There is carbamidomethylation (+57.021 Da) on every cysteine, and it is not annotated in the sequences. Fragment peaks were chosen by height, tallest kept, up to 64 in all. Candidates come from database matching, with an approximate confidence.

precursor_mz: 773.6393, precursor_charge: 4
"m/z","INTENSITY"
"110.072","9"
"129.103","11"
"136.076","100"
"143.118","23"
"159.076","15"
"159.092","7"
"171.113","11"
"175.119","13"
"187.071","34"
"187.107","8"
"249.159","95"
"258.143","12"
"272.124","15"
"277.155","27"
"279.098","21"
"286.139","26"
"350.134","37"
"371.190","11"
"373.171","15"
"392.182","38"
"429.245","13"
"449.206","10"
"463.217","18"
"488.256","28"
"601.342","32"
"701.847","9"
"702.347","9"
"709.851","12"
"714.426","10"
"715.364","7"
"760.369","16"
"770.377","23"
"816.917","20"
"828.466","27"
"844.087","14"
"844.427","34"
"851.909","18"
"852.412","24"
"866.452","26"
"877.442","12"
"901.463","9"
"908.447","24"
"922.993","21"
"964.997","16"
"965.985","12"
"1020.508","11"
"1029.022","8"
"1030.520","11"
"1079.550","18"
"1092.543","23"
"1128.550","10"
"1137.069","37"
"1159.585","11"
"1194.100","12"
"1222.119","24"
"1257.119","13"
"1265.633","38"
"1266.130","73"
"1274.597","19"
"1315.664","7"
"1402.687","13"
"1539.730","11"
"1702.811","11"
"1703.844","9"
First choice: IYDAVSGIDTQIIYHKDESDNLLNQAR
Certainty: confident, 99%
PTMs: none
Monoisotopic mass: 3090.5258 Da
Precursor error: +0.7 ppm
Explained intensity: 80%
Source protein: Laminin subunit alpha-4 (Lama4, P97927)
Protein's organism: Mus musculus
Stretches of unproven order: I1-Y2, G7-I8, D17-E18, S19-D20, N24-A26
Fragment ions: y1 = 175.119 | y4 = 488.256 | y5 = 601.342 | y6 = 714.426 | y7 = 828.466 | y9 = 1030.520 | y11 = 1274.597 | y12 = 1402.687 | y12(2+) = 701.847 | y13 = 1539.730 | y13(2+) = 770.377 | y14 = 1702.811 | y14(2+) = 851.909 | y15(2+) = 908.447 | y16(2+) = 964.997 | y17(2+) = 1029.022 | y18(2+) = 1079.550 | y19(2+) = 1137.069 | y21(2+) = 1222.119 | y22(2+) = 1265.633 | y22(3+) = 844.087 | b2 = 277.155 | b3 = 392.182 | b4 = 463.217 | y17-NH3(2+) = 1020.508 | y19-NH3(2+) = 1128.550 | y22-NH3(2+) = 1257.119 | a2 = 249.159 | internal AV-CO = 143.118 | internal DA-CO = 159.076 | internal AV = 171.113 | internal DA = 187.071 | internal VS = 187.107 | internal AVS = 258.143 | internal YD = 279.098 | internal DAV = 286.139 | internal YDA = 350.134 | internal KDE = 373.171 | Imm-H = 110.072 | Imm-Y = 136.076 | y12(2+) isotope = 702.347 | y22(3+) isotope = 844.427 | y14(2+) isotope = 852.412 | y22(2+) isotope = 1266.130

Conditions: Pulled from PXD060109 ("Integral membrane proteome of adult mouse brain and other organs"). The material is from Mus musculus. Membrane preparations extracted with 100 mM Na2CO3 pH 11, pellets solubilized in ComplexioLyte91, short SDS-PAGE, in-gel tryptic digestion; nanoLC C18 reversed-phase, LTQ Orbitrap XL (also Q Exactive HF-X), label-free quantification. Sample details: genotype: wild type; material: bladder; extract: integral membrane fraction (carbonate-extracted); time: adult. The proteins had been digested by trypsin.